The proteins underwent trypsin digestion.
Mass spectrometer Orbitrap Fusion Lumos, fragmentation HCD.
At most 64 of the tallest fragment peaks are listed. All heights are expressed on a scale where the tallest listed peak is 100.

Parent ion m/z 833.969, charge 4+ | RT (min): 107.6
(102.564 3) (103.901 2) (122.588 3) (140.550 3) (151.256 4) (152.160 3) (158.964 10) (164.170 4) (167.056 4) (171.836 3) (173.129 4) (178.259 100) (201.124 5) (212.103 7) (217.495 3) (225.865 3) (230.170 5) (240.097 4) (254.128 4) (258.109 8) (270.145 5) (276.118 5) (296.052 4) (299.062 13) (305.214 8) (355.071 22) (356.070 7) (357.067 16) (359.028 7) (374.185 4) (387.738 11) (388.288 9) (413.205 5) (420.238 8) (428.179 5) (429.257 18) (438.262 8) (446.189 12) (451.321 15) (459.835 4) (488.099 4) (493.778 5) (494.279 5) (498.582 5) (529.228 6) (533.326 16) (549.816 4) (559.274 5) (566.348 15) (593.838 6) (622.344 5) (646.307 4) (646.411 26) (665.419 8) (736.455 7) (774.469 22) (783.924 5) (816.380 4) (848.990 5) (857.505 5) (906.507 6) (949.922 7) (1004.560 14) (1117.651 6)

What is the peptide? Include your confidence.
(+304.21)-DLLQTELSGFLDVQK(+304.21)DADAVDK(+304.21) (99%)

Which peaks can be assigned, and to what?
y1: 451.32
y2: 566.35
y3: 665.42
y4: 736.46
y10^2: 848.99
y11^2: 906.51
b1: 420.24
b2: 533.33
b3: 646.41
b4: 774.47
b6: 1004.56
b7: 1117.65
b5-H2O: 857.51
internal ADA: 258.11
intact tag: 305.21

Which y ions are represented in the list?
y1, y2, y3, y4, y10 and y11.

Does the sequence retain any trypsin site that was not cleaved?
No cut occurred after K15, so the count is 1.